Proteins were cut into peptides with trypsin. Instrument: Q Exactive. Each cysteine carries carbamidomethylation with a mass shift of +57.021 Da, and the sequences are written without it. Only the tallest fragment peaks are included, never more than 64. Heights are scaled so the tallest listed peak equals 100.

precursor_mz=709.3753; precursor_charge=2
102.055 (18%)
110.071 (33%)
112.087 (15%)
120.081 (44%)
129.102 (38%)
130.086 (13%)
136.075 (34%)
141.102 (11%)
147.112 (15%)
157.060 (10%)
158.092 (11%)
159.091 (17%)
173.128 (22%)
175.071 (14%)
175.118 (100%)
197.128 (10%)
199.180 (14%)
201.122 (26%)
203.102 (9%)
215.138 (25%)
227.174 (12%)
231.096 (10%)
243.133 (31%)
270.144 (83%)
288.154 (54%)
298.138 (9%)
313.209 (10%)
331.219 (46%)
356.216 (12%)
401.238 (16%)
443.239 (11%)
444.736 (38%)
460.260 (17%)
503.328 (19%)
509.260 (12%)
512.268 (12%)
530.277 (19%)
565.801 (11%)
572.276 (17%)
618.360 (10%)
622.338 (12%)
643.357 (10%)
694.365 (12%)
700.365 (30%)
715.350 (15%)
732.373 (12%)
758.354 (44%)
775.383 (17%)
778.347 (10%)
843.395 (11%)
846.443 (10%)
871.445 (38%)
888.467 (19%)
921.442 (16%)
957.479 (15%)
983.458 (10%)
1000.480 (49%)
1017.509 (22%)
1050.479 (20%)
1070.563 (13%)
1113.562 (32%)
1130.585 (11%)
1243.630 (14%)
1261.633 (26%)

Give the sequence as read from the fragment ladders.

The precursor m/z of 709.3753 at charge 2+ translates to a neutral mass of 1416.736 Da.

Stepping through the y ions from the C-terminus, beginning from water plus a proton (19.018):
y1 175.118: +156.100 = R
y2 331.219: +156.101 = R
y3 460.260: +129.041 = E
y5 775.383: +315.123 = maybe E + W; order not shown
y6 888.467: +113.084 = L/I
y7 1017.509: +129.042 = E
y8 1130.585: +113.076 = L/I
Subtracting the last y ion from MH+: 287.16 = maybe M + R; order not shown

Reading from the N-terminal end, the b series starts at a proton (1.007):
b2 175.071: +174.064 = a mass that would fit S + S
b3 288.154: +113.083 = L/I
b4 401.238: +113.084 = L/I
b5 530.277: +129.039 = E
b6 643.357: +113.080 = L/I
b? 1243.630: +600.273 = an open gap
Gap from the last b ion to MH+ - H2O: 156.10 = R

These steps get as far as <174.064>LLEL<315.123>ERR, leaving the gaps open. L stands for leucine or isoleucine, which have the same mass.

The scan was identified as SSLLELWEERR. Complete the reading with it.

SS accounts for the 174.064 gap (calc. 174.064).
WE accounts for the 315.123 gap (calc. 315.122).
Peptide mass: 1416.736 Da (calculated).

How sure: 0.99
Peak labels:
175.118	y1
270.144	b3-H2O
288.154	b3
1000.480	y7-NH3
331.219	y2
758.354	y5-NH3
444.736	y6 2+
871.445	y6-NH3
1113.562	y8-NH3
243.133	internal LE
700.365	p-H2O 2+
201.122	internal SL
215.138	internal LE-CO
173.128	internal SL-CO
1017.509	y7
530.277	b5
888.467	y6
102.055	Imm-E
775.383	y5
460.260	y3
572.276	y4-NH3
159.091	Imm-W
401.238	b4
112.087	Imm-R-NH3
1243.630	b10
175.071	b2
199.180	internal LL-CO
227.174	internal LL
509.260	y7 2+
622.338	y9 2+
512.268	b5-H2O
356.216	internal LLE
565.801	y8 2+
158.092	y1-NH3
443.239	y3-NH3
1130.585	y8
313.209	y2-H2O
157.060	b2-H2O
643.357	b6